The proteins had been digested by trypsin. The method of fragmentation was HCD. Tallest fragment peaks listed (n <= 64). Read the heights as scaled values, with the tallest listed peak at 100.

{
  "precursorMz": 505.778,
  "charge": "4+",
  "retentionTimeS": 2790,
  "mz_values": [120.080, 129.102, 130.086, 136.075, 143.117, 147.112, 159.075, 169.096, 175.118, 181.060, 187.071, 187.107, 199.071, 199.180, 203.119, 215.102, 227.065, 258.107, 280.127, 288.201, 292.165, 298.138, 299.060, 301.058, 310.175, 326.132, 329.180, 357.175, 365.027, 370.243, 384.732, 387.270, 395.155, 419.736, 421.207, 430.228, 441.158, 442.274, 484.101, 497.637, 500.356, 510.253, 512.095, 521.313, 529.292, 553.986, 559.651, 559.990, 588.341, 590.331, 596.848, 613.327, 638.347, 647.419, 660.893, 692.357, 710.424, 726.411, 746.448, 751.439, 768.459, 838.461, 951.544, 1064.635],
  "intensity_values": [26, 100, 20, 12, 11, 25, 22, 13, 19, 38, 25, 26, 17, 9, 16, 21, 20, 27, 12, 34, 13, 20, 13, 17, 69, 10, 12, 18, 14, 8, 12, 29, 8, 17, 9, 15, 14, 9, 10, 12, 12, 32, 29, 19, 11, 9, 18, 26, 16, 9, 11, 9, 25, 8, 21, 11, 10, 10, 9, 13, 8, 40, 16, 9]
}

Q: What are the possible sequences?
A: EDVDAAVKQLLSLKAEYK (99%)

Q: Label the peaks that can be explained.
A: y1-H2O (129.10); y1-NH3 (130.09); immonium Y (136.08); y1 (147.11); b2-H2O (227.07); int(DAA) (258.11); y2-H2O (292.17); y2 (310.18); b3-H2O (326.13); int(KAE) (329.18); int(VDAA) (357.18); int(KQL) (370.24); y7++ (419.74); y3-H2O (421.21); b4-H2O (441.16); y13+++ (497.64); y4 (510.25); y14+++ (521.31); y15+++ (559.65); y15+++ M+1 (559.99); y10-NH3++ (588.34); y10++ (596.85); y5 (638.35); y11++ (660.89); y12++ (710.42); y6 (751.44); y7 (838.46); y8 (951.54); y9 (1064.64)

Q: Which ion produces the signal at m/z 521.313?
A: What appears at m/z 521.313 is y14+++, namely the last 14 residues (AAVKQLLSLKAEYK), charge 3+.

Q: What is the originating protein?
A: Bifunctional glutamate/proline--tRNA ligase (EPRS1, P07814), residues 775 to 792.

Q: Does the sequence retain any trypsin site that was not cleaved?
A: 2 missed: after K8 and K14.

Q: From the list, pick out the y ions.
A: y1, y2, y4, y5, y6, y7, y8, y9, y10, y11, y12, y13, y14 and y15.